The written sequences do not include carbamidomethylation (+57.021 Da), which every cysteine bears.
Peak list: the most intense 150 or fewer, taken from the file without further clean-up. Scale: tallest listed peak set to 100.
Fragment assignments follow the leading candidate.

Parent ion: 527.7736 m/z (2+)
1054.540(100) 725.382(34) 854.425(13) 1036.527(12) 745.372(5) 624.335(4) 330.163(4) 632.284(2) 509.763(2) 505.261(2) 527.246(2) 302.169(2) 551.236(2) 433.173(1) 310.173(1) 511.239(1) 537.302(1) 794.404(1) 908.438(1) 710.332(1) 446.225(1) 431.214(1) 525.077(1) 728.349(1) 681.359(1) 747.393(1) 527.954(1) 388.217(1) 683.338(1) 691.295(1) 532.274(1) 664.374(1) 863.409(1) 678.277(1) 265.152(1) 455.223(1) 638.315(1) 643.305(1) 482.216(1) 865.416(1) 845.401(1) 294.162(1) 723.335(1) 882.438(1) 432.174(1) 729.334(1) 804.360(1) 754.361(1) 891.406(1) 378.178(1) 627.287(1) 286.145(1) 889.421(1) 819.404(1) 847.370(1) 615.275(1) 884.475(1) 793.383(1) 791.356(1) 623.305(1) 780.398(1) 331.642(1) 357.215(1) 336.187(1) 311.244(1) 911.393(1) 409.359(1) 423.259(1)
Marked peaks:
310.173  y2
423.259  y3
537.302  y4
624.335  y5
725.382  y6
854.425  y7
330.163  b2
431.214  b3
632.284  b5
745.372  b6
908.438  b7
728.349  b6-NH3
891.406  b7-NH3
302.169  a2
1054.540  precursor
432.174  int. ETSN
Top hit: K(+72.02)ETSNLYK
Conf.: good, 90%
Close rivals: none found
Modified residues: lactylation on K1 | Chemical formula: C46H75N11O17 | Error: -1.5 ppm | Matched intensity: 79% | Cleavages seen: 7 of 7 | Protein match: Protein NipSnap homolog 1 (Nipsnap1, O55125) | Organism: Mus musculus | Neutral mass: 1053.533 Da

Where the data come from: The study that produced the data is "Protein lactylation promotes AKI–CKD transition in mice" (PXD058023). Organism of origin: Mus musculus. The sample: material: kidney. The proteins had been digested by trypsin. Measured on timsTOF Pro. Fragment m/z values are singly charged equivalents where a charge could be assigned, and as recorded otherwise.